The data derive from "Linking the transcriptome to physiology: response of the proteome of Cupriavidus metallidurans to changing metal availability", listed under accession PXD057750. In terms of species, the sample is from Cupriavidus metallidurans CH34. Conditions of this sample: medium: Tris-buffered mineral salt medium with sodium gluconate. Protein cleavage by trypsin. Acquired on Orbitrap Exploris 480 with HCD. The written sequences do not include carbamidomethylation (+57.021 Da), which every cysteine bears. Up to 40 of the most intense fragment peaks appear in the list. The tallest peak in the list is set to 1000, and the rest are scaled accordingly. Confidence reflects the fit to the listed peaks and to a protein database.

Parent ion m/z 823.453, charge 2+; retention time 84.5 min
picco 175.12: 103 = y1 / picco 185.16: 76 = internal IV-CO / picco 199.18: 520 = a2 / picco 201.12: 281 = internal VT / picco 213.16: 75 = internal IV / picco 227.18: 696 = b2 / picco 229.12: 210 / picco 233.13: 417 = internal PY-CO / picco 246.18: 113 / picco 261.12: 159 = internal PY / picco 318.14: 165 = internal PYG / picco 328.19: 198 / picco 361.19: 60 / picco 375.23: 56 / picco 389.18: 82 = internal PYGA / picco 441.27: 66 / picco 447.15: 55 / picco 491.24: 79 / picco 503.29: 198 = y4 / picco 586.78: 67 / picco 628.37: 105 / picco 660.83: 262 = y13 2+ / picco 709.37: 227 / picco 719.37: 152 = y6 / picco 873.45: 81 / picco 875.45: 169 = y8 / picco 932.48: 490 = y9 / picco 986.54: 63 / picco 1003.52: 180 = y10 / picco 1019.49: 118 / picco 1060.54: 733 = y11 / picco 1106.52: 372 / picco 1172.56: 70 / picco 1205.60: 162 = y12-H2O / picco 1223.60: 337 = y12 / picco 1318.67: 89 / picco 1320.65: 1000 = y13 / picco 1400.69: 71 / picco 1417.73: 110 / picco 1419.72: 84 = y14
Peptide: LIVPYGAGGVTDQVTR
Match confidence: 0.99
Modified residues: none
Formula: C73H120N20O23
Intensity explained: 74%
Bond coverage: 10 of 15
From protein: Extra-cytoplasmic Solute Receptor (bug, Q1LMM6)
Precursor neutral mass: 1644.891 Da